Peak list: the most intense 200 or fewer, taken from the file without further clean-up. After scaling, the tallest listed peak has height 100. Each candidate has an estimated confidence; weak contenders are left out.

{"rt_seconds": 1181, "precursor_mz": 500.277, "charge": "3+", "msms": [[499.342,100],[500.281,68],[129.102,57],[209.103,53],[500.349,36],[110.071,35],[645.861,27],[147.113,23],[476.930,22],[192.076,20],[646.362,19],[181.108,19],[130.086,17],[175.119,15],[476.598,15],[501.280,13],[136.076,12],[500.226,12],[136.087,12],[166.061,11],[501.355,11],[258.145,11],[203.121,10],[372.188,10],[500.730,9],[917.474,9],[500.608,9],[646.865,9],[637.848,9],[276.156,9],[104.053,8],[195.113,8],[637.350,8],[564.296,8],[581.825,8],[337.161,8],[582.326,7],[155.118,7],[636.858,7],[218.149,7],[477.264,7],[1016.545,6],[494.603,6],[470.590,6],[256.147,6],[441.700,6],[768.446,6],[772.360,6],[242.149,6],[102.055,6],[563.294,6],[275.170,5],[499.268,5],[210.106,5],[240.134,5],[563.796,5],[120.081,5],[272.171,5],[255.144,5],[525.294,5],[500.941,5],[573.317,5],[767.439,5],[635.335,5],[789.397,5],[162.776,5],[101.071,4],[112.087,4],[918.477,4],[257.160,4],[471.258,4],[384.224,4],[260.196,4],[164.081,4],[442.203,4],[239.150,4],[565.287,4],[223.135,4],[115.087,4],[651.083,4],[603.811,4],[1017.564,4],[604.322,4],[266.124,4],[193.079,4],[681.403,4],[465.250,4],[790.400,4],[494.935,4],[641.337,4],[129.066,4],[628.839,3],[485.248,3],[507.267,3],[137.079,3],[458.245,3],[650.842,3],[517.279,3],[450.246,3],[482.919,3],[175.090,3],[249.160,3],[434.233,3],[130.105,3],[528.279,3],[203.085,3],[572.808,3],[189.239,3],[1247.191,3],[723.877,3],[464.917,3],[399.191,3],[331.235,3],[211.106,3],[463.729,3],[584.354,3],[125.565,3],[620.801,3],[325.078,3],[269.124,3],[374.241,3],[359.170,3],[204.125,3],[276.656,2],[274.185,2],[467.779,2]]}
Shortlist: {"AHQIDREFKVQK": 0.99}
Bond coverage: 8 of 11
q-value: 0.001
Organism: Homo sapiens
Observed mass: 1497.809 Da
Explained peaks: 101.071 is Imm-Q | 102.055 is Imm-E | 110.071 is Imm-H | 112.087 is Imm-R-NH3 | 120.081 is Imm-F | 129.102 is y1-H2O | 130.086 is y1-NH3 | 130.105 is y1-H2O 13C | 147.113 is y1 | 181.108 is a2 | 209.103 is b2 | 210.106 is b2 13C | 257.160 is y2-H2O | 258.145 is y2-NH3 | 275.170 is y2 | 337.161 is b3 | 374.241 is y3 | 450.246 is b4 | 467.779 is y7(2+) | 476.598 is y11(3+) | 476.930 is y11(3+) 13C | 477.264 is y11(3+) 13C2 | 494.603 is prec-NH3(3+) | 494.935 is prec-NH3(3+) 13C | 525.294 is y8(2+) | 563.294 is b9(2+) | 563.796 is b9(2+) 13C | 573.317 is y9-NH3(2+) | 581.825 is y9(2+) | 582.326 is y9(2+) 13C | 636.858 is y10-H2O(2+) | 637.350 is y10-NH3(2+) | 637.848 is y10-NH3(2+) 13C | 645.861 is y10(2+) | 646.362 is y10(2+) 13C | 646.865 is y10(2+) 13C2

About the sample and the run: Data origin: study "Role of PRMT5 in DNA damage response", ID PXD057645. This sample is of Homo sapiens origin. The digest was prepared with trypsin. The peptide ions were fragmented by HCD; the mass spectrometer was Orbitrap Exploris 240.